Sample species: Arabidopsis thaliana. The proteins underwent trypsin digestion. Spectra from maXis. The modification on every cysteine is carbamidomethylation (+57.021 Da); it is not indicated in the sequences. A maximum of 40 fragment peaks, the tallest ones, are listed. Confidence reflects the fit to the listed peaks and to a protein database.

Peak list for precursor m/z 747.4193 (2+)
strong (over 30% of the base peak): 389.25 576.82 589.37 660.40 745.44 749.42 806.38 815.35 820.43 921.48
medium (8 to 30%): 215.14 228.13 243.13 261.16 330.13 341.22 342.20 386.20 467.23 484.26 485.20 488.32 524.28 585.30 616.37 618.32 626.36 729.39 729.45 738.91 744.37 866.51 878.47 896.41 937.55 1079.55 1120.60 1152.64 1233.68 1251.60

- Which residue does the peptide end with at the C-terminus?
  Residue: lysine (K).

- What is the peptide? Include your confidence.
  IEVSQAHLELLNK 99%

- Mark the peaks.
  261.16 (y2), 616.37 (y5), 729.45 (y6), 866.51 (y7), 937.55 (y8), 1152.64 (y10), 576.82 (y10^2+), 626.36 (y11^2+), 243.13 (b2), 342.20 (b3), 878.47 (b8), 1120.60 (b10), 1233.68 (b11), 215.14 (a2), 738.91 (precursor-NH3^2+), 341.22 (internal LLN)

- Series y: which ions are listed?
  y2, y5, y6, y7, y8, y10 and y11.